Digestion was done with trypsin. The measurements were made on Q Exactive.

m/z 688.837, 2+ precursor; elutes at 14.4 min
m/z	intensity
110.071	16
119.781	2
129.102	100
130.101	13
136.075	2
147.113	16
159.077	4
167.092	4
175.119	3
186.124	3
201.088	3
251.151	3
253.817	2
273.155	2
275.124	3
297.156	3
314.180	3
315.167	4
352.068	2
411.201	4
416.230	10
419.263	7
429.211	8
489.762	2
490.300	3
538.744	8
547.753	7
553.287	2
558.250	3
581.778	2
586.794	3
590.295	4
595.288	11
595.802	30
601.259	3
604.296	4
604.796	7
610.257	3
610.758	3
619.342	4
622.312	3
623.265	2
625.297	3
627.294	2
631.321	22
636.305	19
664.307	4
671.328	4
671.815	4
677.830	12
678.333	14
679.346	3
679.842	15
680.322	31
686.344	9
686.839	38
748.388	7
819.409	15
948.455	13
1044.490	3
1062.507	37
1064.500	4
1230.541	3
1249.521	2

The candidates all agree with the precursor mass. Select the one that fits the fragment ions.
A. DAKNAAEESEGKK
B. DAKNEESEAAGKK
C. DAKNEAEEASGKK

C
Matched b and y ions per candidate: 8 for A, 10 for B and 14 for C.

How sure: 0.99
Assigned peaks: {"y1-H2O": 129.102, "y1": 147.113, "a2": 159.077, "int(GK)": 186.124, "int(EA)": 201.088, "int(SGK)": 273.155, "b3-H2O": 297.156, "int(AKN)": 314.180, "b3": 315.167, "b4-H2O": 411.201, "y4": 419.263, "b4": 429.211, "y5": 490.300, "b5": 558.250, "y11-H2O^2": 586.794, "y11^2": 595.802, "y6": 619.342, "y12-H2O^2": 622.312, "y12^2": 631.321, "prec-H2O^2": 679.842, "prec-NH3^2": 680.322, "y7": 748.388, "y8": 819.409, "y9": 948.455, "y10-H2O": 1044.490, "y10": 1062.507, "b12": 1230.541}